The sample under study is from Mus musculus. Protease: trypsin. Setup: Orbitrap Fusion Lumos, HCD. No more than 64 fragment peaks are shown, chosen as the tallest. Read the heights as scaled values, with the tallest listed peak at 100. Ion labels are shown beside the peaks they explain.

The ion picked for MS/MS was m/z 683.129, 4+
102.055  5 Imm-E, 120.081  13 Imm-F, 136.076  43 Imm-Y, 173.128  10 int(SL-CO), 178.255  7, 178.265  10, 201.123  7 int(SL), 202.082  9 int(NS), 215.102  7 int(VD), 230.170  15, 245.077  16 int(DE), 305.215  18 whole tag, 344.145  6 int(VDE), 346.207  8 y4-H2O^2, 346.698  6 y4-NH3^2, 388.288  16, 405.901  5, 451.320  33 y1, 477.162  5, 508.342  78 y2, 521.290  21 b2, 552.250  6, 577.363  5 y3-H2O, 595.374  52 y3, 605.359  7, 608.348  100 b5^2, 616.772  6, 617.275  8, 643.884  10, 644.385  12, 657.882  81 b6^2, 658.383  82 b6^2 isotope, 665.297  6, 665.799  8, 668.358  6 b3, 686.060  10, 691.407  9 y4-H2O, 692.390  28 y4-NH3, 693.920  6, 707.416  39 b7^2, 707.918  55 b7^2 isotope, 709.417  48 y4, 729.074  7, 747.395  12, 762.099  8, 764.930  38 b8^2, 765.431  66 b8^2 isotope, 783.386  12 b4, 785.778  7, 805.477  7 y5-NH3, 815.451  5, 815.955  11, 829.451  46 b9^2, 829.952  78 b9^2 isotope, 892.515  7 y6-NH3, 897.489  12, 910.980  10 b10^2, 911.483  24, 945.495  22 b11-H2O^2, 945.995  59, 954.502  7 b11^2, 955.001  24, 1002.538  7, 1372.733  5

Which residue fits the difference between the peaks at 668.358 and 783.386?
Delta = 115.028; match: aspartate (D) (residue mass 115.027).

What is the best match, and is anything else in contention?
{"(tmtpro)-TDFDK(tmtpro)VVDEYSLNSGK(tmtpro)": "secure"}

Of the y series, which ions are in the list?
y1, y2, y3 and y4.